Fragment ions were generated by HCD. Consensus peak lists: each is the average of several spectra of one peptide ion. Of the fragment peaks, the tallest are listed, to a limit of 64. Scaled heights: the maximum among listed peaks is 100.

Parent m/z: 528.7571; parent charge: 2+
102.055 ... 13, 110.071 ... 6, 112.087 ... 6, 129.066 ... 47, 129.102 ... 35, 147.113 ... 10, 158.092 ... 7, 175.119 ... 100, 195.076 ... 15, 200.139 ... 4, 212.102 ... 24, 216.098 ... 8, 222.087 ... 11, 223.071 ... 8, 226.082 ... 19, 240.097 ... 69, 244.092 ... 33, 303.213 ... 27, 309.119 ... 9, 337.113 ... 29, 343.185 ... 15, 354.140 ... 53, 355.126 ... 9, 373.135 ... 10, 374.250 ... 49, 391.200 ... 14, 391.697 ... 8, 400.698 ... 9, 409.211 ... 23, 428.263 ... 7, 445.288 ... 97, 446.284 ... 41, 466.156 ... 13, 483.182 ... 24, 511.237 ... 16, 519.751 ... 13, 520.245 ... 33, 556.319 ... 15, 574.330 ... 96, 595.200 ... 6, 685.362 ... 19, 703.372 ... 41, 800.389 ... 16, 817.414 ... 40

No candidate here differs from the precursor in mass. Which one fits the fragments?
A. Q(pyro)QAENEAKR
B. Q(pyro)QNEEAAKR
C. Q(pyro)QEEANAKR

Option B.

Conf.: 99%
Labelled peaks: 175.119 [y1], 445.288 [y4], 574.330 [y5], 240.097 [b2], 354.140 [b3], 374.250 [y3], 703.372 [y6], 446.284 [y4+i], 817.414 [y7], 520.245 [p-NH3²⁺], 244.092 [internal NE], 337.113 [b3-NH3], 303.213 [y2], 212.102 [a2], 483.182 [b4], 409.211 [y7²⁺], 226.082 [internal NE-H2O], 685.362 [y6-H2O], 800.389 [y7-NH3], 343.185 [y6-H2O²⁺], 556.319 [y5-H2O], 102.055 [immonium E], 519.751 [p-H2O²⁺], 466.156 [b4-NH3], 222.087 [b2-H2O], 373.135 [internal NEE], 400.698 [y7-NH3²⁺], 355.126 [internal NEE-H2O], 216.098 [internal NE-CO], 223.071 [b2-NH3], 158.092 [y1-NH3], 428.263 [y4-NH3], 595.200 [b5-NH3], 112.087 [immonium R-NH3], 200.139 [internal AK]